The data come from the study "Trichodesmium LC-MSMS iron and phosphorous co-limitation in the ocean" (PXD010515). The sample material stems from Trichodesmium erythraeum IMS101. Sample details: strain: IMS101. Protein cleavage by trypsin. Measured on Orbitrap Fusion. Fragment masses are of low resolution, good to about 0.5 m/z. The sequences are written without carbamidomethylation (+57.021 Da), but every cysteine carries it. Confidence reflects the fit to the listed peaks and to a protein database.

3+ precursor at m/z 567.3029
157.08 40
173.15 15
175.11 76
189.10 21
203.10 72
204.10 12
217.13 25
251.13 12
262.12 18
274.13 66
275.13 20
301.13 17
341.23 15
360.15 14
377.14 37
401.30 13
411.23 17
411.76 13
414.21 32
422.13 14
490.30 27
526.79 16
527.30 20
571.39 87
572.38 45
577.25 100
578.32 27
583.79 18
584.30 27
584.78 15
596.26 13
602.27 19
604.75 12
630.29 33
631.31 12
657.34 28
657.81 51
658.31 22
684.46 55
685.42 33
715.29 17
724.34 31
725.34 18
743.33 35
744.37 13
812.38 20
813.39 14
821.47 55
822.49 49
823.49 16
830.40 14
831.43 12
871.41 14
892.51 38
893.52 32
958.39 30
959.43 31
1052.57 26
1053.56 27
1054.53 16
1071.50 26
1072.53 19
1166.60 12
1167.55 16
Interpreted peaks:
175.11: y1 +R
401.30: y3 +LL
571.39: y5 +GI
684.46: y6 +L
821.47: y7 +H
411.23: y7^2+
892.51: y8 +A
1052.57: y9 +C
527.30: y9^2+
1166.60: y10 +N
584.30: y10^2+
657.81: y11^2+ +F
203.10: b2 +SD
274.13: b3 +A
157.08: y1-H2O
630.29: b6-H2O
Peptide: SDAIFNCAHLGILLR
ID confidence: very strong
Close rivals: none
Modified residues: only the fixed ones
Chemical formula: C75H122N22O21S
Calculated mass: 1698.8876 Da
Matched intensity: 39%
Cleavages seen: 11 of 14
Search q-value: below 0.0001
Source protein: Homoserine kinase (thrB, Q117D0)
Residues: 195-209
Precursor neutral mass: 1698.887 Da